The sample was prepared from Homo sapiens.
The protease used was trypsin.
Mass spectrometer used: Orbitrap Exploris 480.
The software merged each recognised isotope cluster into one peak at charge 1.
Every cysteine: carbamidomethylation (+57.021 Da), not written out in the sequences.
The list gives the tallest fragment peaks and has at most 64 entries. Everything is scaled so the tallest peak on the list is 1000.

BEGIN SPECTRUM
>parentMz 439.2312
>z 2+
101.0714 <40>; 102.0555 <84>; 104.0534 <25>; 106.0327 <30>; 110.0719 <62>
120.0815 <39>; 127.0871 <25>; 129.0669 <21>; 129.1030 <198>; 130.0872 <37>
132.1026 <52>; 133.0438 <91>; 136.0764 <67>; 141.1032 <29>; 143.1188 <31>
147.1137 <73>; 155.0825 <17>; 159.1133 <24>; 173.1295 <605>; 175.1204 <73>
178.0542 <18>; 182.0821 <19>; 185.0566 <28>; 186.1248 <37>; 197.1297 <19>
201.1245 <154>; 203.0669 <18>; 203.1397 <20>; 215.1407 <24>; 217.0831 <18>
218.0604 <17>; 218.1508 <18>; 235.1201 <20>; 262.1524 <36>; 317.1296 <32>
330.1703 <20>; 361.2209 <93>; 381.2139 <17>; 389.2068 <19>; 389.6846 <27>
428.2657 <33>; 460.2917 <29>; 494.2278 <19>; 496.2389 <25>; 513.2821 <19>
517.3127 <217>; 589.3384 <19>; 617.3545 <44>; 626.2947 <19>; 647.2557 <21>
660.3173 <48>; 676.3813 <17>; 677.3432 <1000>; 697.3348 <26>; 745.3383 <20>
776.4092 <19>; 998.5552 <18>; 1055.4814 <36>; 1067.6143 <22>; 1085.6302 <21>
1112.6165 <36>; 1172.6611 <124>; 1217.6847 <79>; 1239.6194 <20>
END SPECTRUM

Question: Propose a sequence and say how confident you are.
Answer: TVCGVVSR
Estimated probability: 99%

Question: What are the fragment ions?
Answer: 133.04 is imm. C(cam), 173.13 is a2, 175.12 is y1, 201.12 is b2, 218.06 is int. CG, 262.15 is y2, 317.13 is int. VCG, 330.17 is y6-H2O(2+), 361.22 is y3, 460.29 is y4, 517.31 is y5, 660.32 is y6-NH3, 677.34 is y6, 776.41 is y7

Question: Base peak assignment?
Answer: The peak at m/z 677.3432 comes from y6, that is, the last 6 residues (CGVVSR), charge 1+.

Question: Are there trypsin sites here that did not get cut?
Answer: Missed sites: 0.

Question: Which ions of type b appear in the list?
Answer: b2.